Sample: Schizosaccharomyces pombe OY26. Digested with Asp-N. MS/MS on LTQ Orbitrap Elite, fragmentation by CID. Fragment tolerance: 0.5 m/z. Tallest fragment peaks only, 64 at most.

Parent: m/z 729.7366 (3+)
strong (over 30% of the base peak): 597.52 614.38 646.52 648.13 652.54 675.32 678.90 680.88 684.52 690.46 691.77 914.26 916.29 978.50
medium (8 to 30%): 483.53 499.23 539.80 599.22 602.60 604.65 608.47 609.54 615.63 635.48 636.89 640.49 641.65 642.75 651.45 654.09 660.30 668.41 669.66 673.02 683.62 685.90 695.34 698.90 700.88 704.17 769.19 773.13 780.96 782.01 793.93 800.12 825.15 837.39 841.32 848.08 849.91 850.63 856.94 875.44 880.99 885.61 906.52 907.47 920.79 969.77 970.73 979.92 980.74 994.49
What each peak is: 994.49 (y8+), 668.41 (y11++), 780.96 (y13++), 916.29 (y16++), 691.77 (y18+++), 499.23 (b5+), 539.80 (b10++), 597.52 (b11++), 914.26 (b16++), 978.50 (b17++)
Peptide: DIKAAKPKPEN[+0.9840]KLTYQQLT
Estimated confidence: highly likely, 90%
Calculated mass: 2186.1947 Da; Mass error: -3.1 ppm; Share of listed intensity explained: 18%; Bond coverage: 9 of 18; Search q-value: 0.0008; Protein match: Enolase 1-1 (eno101, P40370); Position in protein: 261-279; Organism: Schizosaccharomyces pombe; Precursor neutral mass: 2186.188 Da; Stretches of unproven order: I2-K3, P7-K8, P9-E10, K12-Q16, L18-T19